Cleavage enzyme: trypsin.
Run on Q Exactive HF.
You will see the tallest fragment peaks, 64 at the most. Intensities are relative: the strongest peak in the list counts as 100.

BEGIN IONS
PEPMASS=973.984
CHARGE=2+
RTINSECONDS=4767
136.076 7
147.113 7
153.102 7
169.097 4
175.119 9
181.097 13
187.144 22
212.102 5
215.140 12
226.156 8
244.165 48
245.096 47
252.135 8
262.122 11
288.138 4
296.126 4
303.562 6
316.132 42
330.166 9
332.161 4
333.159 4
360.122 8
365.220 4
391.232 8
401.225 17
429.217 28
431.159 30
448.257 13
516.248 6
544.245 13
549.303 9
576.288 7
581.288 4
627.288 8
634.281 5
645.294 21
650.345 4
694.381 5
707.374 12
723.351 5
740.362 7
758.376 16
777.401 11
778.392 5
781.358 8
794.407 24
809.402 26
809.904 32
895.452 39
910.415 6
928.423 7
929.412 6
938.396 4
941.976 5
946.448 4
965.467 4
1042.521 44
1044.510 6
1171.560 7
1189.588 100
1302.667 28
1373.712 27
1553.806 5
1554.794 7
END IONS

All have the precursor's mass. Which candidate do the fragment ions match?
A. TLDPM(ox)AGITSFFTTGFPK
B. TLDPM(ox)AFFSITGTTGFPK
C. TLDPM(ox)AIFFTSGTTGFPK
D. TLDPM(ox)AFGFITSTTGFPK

The peptide is TLDPM(ox)AIFFTSGTTGFPK (C).

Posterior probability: 99%
What each peak is: 1189.588 (y11) | 244.165 (y2) | 245.096 (int PM(ox)) | 1042.521 (y10) | 316.132 (int PM(ox)A) | 895.452 (y9) | 809.904 (y15++ 13C) | 431.159 (int DPM(ox)A) | 429.217 (int PM(ox)AI) | 1302.667 (y12) | 1373.712 (y13) | 809.402 (y15++) | 794.407 (y8) | 187.144 (a2) | 645.294 (b6) | 758.376 (b7) | 448.257 (y4) | 707.374 (y7) | 215.140 (b2) | 777.401 (y15-CH4SO++) | 330.166 (b3) | 549.303 (y5) | 226.156 (y2-H2O) | 391.232 (y3) | 360.122 (int DPM(ox)) | 147.113 (y1) | 576.288 (int PM(ox)AIF) | 740.362 (b7-H2O) | 694.381 (b7-CH4SO) | 723.351 (int PM(ox)AIFF) | 1553.806 (y15-CH4SO) | 650.345 (y6) | 965.467 (precursor-NH3++)